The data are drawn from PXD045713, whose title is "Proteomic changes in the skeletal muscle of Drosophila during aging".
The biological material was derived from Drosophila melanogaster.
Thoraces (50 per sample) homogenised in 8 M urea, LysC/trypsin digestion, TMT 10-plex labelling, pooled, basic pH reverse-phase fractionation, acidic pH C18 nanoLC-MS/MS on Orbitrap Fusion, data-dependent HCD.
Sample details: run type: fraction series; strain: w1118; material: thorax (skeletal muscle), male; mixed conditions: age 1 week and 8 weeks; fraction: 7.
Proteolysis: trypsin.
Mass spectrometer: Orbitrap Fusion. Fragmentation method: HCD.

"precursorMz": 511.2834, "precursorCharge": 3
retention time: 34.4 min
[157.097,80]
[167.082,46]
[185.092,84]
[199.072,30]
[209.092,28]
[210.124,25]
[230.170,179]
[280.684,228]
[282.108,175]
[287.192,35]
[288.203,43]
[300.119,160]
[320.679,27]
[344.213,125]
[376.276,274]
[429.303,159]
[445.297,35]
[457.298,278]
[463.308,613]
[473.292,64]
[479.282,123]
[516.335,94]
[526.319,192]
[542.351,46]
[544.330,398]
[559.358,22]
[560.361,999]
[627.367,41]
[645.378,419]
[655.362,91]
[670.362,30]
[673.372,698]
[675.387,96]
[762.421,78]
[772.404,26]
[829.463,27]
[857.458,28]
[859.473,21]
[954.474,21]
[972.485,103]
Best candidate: [+229.1629]-GGLSEPSDPSK[+229.1629] [almost certain]
PTMs: a TMT 6/10/11-plex tag on the N-terminus and a TMT 6/10/11-plex tag on K11
From protein: Bent, isoform F (bt, D1YSG0)
Residues: 4664-4674
Taxon: Drosophila melanogaster
Measured neutral mass: 1530.828 Da
Peaks accounted for: 157.10 = int(PS-CO), 167.08 = int(PS-H2O), 185.09 = int(PS), 230.17 = whole tag, 280.68 = y3++, 282.11 = int(PSD-H2O), 287.19 = b1, 300.12 = int(PSD), 344.21 = b2, 376.28 = y1, 429.30 = a3, 445.30 = y2-H2O, 457.30 = b3, 463.31 = y2, 516.34 = a4, 526.32 = b4-H2O, 542.35 = y3-H2O, 544.33 = b4, 560.36 = y3, 645.38 = a5, 655.36 = b5-H2O, 673.37 = b5, 675.39 = y4, 762.42 = y5, 829.46 = a7, 857.46 = b7, 859.47 = y6, 954.47 = b8-H2O, 972.49 = b8